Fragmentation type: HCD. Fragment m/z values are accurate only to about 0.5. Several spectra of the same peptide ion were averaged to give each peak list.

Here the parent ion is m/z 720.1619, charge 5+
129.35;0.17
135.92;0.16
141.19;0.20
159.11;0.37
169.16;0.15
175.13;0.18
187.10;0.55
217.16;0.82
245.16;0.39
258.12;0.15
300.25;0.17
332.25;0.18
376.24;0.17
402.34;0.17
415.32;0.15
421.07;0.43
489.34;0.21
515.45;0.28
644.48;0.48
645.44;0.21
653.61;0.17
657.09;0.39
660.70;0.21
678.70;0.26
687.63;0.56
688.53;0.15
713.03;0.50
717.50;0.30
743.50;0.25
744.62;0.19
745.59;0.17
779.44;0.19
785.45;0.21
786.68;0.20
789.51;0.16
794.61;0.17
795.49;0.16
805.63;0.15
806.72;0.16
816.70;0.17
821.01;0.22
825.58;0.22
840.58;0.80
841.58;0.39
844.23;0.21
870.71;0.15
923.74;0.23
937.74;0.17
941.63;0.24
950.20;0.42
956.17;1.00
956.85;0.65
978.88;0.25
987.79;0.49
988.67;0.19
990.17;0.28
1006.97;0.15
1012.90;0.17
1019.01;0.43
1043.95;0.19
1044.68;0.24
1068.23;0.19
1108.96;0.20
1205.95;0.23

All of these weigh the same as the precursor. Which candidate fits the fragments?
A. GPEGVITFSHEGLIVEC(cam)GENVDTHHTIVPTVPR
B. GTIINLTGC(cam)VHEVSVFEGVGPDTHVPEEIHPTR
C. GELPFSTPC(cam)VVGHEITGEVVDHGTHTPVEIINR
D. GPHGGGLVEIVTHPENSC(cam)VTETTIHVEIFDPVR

GELPFSTPC(cam)VVGHEITGEVVDHGTHTPVEIINR (C). Matched b and y ions: 6 for A, 11 for B, 23 for C and 5 for D.

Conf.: secure
Annotated peaks: 159.11 a2 | 169.16 b2-H2O | 175.13 y1 | 187.10 b2 | 300.25 b3 | 402.34 y3 | 421.07 y7^2 | 515.45 y4 | 644.48 y5 | 645.44 y5 13C | 687.63 y12^2 | 743.50 y6 | 794.61 y14^2 | 840.58 y7 | 841.58 y7 13C | 844.23 y15^2 | 941.63 y8 | 956.17 b18^2 | 987.79 y18^2 | 1108.96 y20^2 | 1205.95 y22^2